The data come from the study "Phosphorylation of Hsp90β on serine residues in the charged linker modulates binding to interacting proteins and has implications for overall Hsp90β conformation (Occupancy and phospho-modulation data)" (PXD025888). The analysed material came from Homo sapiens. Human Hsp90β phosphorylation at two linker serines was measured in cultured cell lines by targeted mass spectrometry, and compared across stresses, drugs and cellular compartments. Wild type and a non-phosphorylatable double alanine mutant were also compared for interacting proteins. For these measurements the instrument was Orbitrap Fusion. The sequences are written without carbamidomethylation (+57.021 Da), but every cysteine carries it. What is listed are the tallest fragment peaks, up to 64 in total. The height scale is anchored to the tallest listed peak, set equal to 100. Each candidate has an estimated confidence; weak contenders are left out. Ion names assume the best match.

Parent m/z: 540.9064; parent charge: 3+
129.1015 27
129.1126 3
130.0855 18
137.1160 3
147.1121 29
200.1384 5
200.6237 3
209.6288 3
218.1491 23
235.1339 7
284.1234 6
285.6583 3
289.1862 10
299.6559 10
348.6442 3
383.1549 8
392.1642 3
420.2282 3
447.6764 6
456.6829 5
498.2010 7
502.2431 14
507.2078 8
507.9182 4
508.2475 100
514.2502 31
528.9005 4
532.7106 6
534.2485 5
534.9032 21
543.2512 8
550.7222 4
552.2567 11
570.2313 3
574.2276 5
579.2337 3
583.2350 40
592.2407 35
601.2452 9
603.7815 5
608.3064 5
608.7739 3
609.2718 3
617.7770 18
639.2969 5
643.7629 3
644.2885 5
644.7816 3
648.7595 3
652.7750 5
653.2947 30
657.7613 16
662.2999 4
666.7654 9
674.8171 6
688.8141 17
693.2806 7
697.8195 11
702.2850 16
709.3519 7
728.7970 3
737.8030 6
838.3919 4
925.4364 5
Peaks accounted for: y1 147.1121 | y2 218.1491 | y3 289.1862 | y4 420.2282 | y6 608.3064 | y7 709.3519 | y8 838.3919 | y9 925.4364 | b3(2+) 200.6237 | b4(2+) 284.1234 | b5(2+) 348.6442 | b6(2+) 392.1642 | b7(2+) 456.6829 | b8(2+) 507.2078 | b9(2+) 550.7222 | b10(2+) 601.2452 | b11(2+) 666.7654 | b12(2+) 702.2850 | b13(2+) 737.8030 | y1-H2O 129.1015 | y1-NH3 130.0855 | y2-H2O 200.1384 | b4-H3PO4(2+) 235.1339 | b5-H3PO4(2+) 299.6559 | b6-H2O(2+) 383.1549 | b7-H2O(2+) 447.6764 | b8-H2O(2+) 498.2010 | b10-H3PO4(2+) 552.2567 | b10-H2O(2+) 592.2407 | b11-H3PO4(2+) 617.7770 | b11-H2O(2+) 657.7613 | b12-H3PO4(2+) 653.2947 | b12-H2O(2+) 693.2806 | b13-H3PO4(2+) 688.8141 | b13-H2O(2+) 728.7970 | a1 129.1126 | p-H3PO4(3+) 508.2475 | p-H2O(3+) 534.9032
Potential peptides:
#1 RSRS[Phospho]ESETSTMAAK, 75%
#2 RS[Phospho]RSESETSTMAAK, 25%
The site of the modification is ambiguous.
Taxon: Homo sapiens